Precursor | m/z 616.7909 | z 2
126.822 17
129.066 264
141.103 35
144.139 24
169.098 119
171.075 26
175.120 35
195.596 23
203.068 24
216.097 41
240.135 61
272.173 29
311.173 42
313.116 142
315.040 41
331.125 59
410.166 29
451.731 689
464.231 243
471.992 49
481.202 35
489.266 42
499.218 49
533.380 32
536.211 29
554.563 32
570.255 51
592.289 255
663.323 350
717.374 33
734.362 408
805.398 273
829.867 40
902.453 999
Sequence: GASDPAAAQGMTR
Est. probability: 99%
Elemental formula: C48H81N17O19S | Monoisotopic mass: 1231.5615 Da | Error: +4.6 ppm | Intensity explained: 91% | Species: Homo sapiens | Observed mass: 1231.567 Da
Peak identities: [(129.066, "b2"), (141.103, "internal PA-CO"), (169.098, "internal PA"), (175.120, "y1"), (203.068, "internal SD"), (216.097, "b3"), (240.135, "internal PAA"), (311.173, "internal PAAA"), (313.116, "b4-H2O"), (331.125, "b4"), (410.166, "b5-H2O"), (451.731, "y9++"), (464.231, "y4"), (481.202, "b6-H2O"), (499.218, "b6"), (570.255, "b7"), (592.289, "y5"), (663.323, "y6"), (734.362, "y7"), (805.398, "y8"), (902.453, "y9")]

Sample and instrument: Sampled organism(s): Homo sapiens. Fragmentation used: HCD.